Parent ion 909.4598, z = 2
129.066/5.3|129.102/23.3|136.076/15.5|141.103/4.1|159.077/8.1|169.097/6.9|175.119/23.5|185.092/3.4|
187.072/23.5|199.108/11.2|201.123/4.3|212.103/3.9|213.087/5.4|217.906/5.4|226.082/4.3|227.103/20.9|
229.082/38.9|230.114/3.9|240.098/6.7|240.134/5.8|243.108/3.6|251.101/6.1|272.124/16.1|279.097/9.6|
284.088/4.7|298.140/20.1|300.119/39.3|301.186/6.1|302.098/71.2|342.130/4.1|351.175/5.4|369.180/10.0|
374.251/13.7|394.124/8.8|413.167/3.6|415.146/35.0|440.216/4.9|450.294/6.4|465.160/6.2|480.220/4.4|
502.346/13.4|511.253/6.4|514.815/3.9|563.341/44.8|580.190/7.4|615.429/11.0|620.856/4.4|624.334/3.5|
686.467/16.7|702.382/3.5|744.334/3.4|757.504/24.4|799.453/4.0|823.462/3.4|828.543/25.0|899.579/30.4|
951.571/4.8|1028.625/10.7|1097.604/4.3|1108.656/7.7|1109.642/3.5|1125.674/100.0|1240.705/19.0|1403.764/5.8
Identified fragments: 136.08: imm Y | 159.08: int DA-CO | 175.12: y1 | 185.09: int DP-CO | 187.07: int DA | 199.11: int PE-CO | 213.09: int DP | 227.10: int PE | 229.08: b2 | 251.10: int DY-CO | 272.12: a3 | 279.10: int DY | 298.14: int PEA | 300.12: b3 | 302.10: int DAD | 342.13: int DPE | 369.18: int PEAA | 374.25: y3 | 394.12: int DYD | 413.17: int DPEA | 415.15: b4 | 440.22: int PEAAA | 450.29: y9++ | 465.16: int DADY | 502.35: y4 | 511.25: int PEAAAA | 514.82: y10++ | 563.34: y11++ | 615.43: y5 | 620.86: y12++ | 686.47: y6 | 702.38: y13++ | 757.50: y7 | 828.54: y8 | 899.58: y9 | 1028.63: y10 | 1108.66: y11-NH3 | 1125.67: y11 | 1240.71: y12 | 1403.76: y13
Leading candidate: [Acetyl]-ADADYDPEAAAALKAKR
Estimated confidence: 90%
Modified residues: acetylation on the N-terminus
Formula: C78H124N22O28
Mass error: +5.2 ppm
Explained intensity: 85%
Backbone bonds with an ion: 14 of 16
Observed mass: 1816.905 Da
Order not shown by the fragments: A1-D2, A15-K16

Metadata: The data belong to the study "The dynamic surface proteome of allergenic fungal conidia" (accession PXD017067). The sample: organism: Alternaria alternata; material: resting conidia. Digested with trypsin. Analysis was carried out on Q Exactive.